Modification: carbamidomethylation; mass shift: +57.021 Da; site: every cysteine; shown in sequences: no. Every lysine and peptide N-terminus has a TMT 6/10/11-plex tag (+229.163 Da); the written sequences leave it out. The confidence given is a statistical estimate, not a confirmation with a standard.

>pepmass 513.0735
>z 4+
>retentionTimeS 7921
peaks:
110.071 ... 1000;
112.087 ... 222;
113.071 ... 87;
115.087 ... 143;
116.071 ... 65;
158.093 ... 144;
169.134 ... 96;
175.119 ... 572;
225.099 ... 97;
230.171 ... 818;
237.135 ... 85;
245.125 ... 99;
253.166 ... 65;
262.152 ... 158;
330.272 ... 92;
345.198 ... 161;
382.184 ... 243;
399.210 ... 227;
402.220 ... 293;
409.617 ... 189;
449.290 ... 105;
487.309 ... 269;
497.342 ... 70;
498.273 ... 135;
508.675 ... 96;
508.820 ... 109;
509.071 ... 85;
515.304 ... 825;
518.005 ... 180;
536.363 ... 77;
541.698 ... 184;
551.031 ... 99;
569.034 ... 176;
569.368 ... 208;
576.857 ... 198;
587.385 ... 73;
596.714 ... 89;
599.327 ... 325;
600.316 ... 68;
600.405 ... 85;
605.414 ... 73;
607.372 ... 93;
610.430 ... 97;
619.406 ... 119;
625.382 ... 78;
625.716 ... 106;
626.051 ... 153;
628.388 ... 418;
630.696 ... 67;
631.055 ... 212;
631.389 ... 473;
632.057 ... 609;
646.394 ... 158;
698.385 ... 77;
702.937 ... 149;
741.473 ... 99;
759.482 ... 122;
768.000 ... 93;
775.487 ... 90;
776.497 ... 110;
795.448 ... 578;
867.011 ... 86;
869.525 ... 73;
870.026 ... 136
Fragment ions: 175.119 [y1 +R]; 262.152 [y2 +S]; 399.210 [y3 +H]; 599.327 [y5 +TV]; 795.448 [y7 +PV]; 576.857 [y8(2+) +K]; 569.034 [y13(3+)]; 345.198 [b1 +D]; 402.220 [b2 +G]; 515.304 [b3 +L]; 628.388 [b4 +I]; 741.473 [b5 +I]; 449.290 [b6(2+) +R]; 776.497 [b10(2+)]; 518.005 [b10(3+)]; 551.031 [b11(3+) +V]; 596.714 [b12(3+) +H]; 158.093 [y1-NH3]; 245.125 [y2-NH3]; 382.184 [y3-NH3]; 646.394 [y9-NH3(2+)]; 702.937 [y10-NH3(2+)]; 759.482 [y11-NH3(2+)]; 619.406 [b7-NH3(2+)]; 487.309 [a3]; 508.820 [p-NH3(4+)]; 225.099 [int. HS]; 237.135 [int. VH]; 110.071 [immonium H]; 112.087 [immonium R-NH3]; 230.171 [whole tag]; 509.071 [p-NH3(4+)+i]; 569.368 [y13(3+)+i]
Ranking: {"DGLIIRKPVTVHSR": 0.99}
Mods: only the fixed ones
Elemental formula: C86[13C]8H163N25[15N]2O23
Share of listed intensity explained: 68%
Protein: Large ribosomal subunit protein eL19 (Rpl19, P84099)
Residues: 47-60
Order taken from the database: P8-V9

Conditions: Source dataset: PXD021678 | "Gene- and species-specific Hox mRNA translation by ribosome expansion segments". The sample derives from Mus musculus. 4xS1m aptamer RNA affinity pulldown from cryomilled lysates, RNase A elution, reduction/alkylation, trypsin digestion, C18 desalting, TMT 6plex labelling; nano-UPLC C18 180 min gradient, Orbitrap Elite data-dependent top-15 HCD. Recorded for this sample: strain: C3H/10T1/2; material: cell lysate; extract: 4xS1m aptamer RNA pulldown, RNase A eluate. Peptides were generated by digestion with trypsin. Spectra from LTQ Orbitrap Elite, fragmentation method HCD.